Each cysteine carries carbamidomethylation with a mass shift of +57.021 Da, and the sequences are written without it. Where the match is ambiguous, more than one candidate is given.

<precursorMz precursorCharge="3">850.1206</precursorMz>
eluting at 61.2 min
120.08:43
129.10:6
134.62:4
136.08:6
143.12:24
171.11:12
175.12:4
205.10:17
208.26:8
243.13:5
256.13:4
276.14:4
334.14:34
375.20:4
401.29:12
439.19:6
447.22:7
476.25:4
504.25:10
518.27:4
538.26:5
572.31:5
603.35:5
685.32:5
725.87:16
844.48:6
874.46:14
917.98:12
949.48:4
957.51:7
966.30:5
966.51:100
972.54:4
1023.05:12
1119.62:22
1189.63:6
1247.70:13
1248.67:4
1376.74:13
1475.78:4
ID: AVFGELPSGGGTVEKFQLQSDLLR
ID confidence: 99%
Modified residues: none; Theoretical neutral mass: 2547.3333 Da; Matched intensity: 82%; Bonds covered: 14 of 23; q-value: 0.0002; Protein match: Galactose mutarotase (GALM, Q96C23); Location: 7-30; Residues the ladder does not order: A1-V2, F3-G4, G9-V13, L18-Q19, S20-D21
Assigned peaks:
120.08:43 Imm-F
129.10:6 unassigned
134.62:4 unassigned
136.08:6 unassigned
143.12:24 a2
171.11:12 b2
175.12:4 y1
205.10:17 int(FG)
208.26:8 unassigned
243.13:5 int(EL)
256.13:4 unassigned
276.14:4 int(FQ)
334.14:34 int(FGE)
375.20:4 b4
401.29:12 y3
439.19:6 unassigned
447.22:7 int(FGEL)
476.25:4 a5
504.25:10 b5
518.27:4 unassigned
538.26:5 unassigned
572.31:5 unassigned
603.35:5 y5
685.32:5 unassigned
725.87:16 unassigned
844.48:6 y7
874.46:14 y16(2+)
917.98:12 y17(2+)
949.48:4 unassigned
957.51:7 y18-H2O(2+)
966.30:5 unassigned
966.51:100 y18(2+)
972.54:4 y8
1023.05:12 y19(2+)
1119.62:22 y9
1189.63:6 y22(2+)
1247.70:13 y10
1248.67:4 unassigned
1376.74:13 y11
1475.78:4 unassigned

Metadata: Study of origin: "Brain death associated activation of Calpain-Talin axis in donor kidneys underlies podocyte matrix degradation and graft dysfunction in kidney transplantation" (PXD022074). Species: Homo sapiens. Conditions of this sample: run type: fraction series; material: kidney cortex biopsy, pooled; fraction: gel slice 16. The proteins were cleaved with trypsin. Instrument of acquisition: Q Exactive HF.